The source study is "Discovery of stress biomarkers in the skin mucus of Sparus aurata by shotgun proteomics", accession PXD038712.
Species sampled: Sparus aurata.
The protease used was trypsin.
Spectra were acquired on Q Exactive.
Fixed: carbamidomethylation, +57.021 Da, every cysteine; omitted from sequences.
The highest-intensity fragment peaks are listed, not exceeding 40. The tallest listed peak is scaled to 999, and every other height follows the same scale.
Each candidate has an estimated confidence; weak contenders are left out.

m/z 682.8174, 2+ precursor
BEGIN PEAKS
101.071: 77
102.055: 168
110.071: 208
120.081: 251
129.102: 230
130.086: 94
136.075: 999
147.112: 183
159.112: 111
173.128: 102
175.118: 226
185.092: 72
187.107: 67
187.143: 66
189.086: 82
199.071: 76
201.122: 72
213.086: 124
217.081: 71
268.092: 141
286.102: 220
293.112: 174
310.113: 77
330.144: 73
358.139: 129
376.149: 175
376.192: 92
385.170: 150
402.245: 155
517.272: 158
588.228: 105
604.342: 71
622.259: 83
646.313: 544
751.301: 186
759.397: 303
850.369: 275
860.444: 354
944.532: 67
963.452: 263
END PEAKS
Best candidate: (-17.03)-QTYETIEDNIR, confident
Modifications: cyclisation to pyroglutamate on the N-terminus
Calculated monoisotopic mass: 1363.6256 Da
Precursor error: -3.9 ppm
Cleavages seen: 8 of 10
From protein: Aminopeptidase (ERAP1, A0A671WWW6)
Protein positions: 906-916
Taxon: Sparus aurata
Measured neutral mass: 1363.620 Da
Order not shown by the fragments: Q1-T2, N9-I10
Labelled peaks: immonium Q 101.07, immonium E 102.06, immonium Y 136.08, y1 175.12, a2 185.09, b2 213.09, int YE 293.11, b3-18 358.14, b3 376.15, y3 402.25, y4 517.27, b5-18 588.23, y5 646.31, y6 759.40, y7 860.44